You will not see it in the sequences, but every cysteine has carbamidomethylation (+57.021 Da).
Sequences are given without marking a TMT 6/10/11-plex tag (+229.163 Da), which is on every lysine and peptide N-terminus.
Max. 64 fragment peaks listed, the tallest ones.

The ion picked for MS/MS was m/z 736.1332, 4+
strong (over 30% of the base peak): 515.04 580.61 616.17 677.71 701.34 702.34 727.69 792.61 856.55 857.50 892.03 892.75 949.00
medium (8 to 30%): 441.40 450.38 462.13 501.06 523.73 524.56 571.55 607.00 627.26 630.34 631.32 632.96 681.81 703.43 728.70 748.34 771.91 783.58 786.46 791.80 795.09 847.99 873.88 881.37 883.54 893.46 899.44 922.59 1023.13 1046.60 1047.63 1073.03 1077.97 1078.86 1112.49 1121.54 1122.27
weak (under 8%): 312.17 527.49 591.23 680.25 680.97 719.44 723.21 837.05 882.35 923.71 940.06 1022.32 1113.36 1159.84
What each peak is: {"y2": 312.17, "y7": 922.59, "y8++": 527.49, "y9++": 591.23, "y12++": 727.69, "y13++": 791.80, "y14++": 856.55, "y15++": 892.03, "y16+++": 632.96, "y17++": 1022.32, "y17+++": 681.81, "y19++": 1121.54, "b4": 630.34, "b5": 701.34, "b7": 899.44, "b8": 1046.60, "b9": 1159.84, "b13++ or y21+++": 795.09, "b15++ or b7-H2O": 881.37, "b4 isotope": 631.32, "b5 isotope": 702.34}
Proposed peptide: LDTAAPTFLAEQTTAQMPWVLDHR - 0.99
Molecular formula: C129[13C]4H206N33[15N]O39S | Theoretical neutral mass: 2940.5007 Da | Precursor error: +1.0 ppm | Share of listed intensity explained: 37% | Backbone bonds with an ion: 12 of 23 | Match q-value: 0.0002 | Protein's organism: Paratrimastix pyriformis | Precursor neutral mass: 2940.504 Da

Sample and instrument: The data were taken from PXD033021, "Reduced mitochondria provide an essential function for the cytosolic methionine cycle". The sample was sourced from Paratrimastix pyriformis. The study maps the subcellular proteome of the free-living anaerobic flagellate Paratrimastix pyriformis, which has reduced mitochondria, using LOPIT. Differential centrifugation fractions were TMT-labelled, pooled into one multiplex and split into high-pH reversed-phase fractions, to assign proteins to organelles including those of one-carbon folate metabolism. Sample details: material: cells; tmt channels: differential centrifugation subcellular fractions (LOPIT). Cleavage enzyme: trypsin. Instrument: Orbitrap Fusion, CID. Fragments were measured at unit resolution, so match them within 0.5 m/z.